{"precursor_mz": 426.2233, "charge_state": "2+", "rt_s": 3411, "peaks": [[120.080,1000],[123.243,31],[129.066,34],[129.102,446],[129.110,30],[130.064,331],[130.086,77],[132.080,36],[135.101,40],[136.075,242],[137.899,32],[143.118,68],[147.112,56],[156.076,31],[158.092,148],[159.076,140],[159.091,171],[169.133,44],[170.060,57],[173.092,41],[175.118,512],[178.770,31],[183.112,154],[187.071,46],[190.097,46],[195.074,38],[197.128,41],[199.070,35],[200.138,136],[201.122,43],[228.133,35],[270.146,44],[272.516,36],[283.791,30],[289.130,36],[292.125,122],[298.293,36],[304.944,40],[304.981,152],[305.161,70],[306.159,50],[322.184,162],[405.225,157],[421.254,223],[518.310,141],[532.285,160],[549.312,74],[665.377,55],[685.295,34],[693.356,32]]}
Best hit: DAFLVMR
Assignment confidence: confident
Chemical formula: C38H62N10O10S
Backbone bonds with an ion: 5 of 6
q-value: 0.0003
Species: Mus musculus
Residues the ladder does not order: D1-A2
Peak annotations:
120.080: imm F
158.092: y1-17
159.076: a2
175.118: y1
187.071: b2
289.130: y2-17
306.159: y2
405.225: y3
518.310: y4
665.377: y5

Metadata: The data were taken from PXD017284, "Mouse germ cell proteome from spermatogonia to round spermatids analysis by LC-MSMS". This one is from Mus musculus. Sample details: material: male germ cells; fraction: fraction 2. Digested with trypsin. The mass spectrometer used was Q Exactive HF, with HCD as the fragmentation method.